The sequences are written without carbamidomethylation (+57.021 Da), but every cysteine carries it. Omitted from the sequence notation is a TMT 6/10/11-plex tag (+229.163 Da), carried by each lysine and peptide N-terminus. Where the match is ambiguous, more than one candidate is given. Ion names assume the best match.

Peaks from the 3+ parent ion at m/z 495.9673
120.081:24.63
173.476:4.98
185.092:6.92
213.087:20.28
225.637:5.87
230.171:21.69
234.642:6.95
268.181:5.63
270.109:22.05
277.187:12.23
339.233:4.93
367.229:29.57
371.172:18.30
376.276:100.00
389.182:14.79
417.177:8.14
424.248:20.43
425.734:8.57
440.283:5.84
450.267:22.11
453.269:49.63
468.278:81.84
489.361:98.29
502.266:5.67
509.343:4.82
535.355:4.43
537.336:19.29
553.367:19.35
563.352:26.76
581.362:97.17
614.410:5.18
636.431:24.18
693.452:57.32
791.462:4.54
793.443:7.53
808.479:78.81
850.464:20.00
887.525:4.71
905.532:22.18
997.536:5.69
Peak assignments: 376.28: y1, 489.36: y2, 636.43: y3, 693.45: y4, 808.48: y5, 905.53: y6, 453.27: y6++, 367.23: b1, 468.28: b2, 234.64: b2++, 581.36: b3, 793.44: b5, 850.46: b6, 425.73: b6++, 997.54: b7, 450.27: b2-H2O, 225.64: b2-H2O++, 563.35: b3-H2O, 339.23: a1, 440.28: a2, 553.37: a3, 185.09: internal-PN[+0.9840]-CO, 213.09: internal-PN[+0.9840], 270.11: internal-PN[+0.9840]G, 417.18: internal-PN[+0.9840]GF, 120.08: immonium F, 230.17: cleaved tag
Shortlist: {"HTLPN[+0.9840]GFLK": "high"}
Modifications: deamidation on N5; Molecular formula: C64[13C]8H114N14[15N]2O17; Calculated mass: 1484.8757 Da; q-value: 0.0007; Species: Chlamydomonas reinhardtii; Measured neutral mass: 1484.880 Da; Order not shown by the fragments: none

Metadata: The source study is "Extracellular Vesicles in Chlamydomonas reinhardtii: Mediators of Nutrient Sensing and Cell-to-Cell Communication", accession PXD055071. Taxon: Chlamydomonas reinhardtii. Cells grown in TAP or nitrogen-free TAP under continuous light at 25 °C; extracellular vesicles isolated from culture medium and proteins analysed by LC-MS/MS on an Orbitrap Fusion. The peptides come from proteins digested with trypsin. The measurements used Orbitrap Fusion as the mass spectrometer and HCD for fragmentation.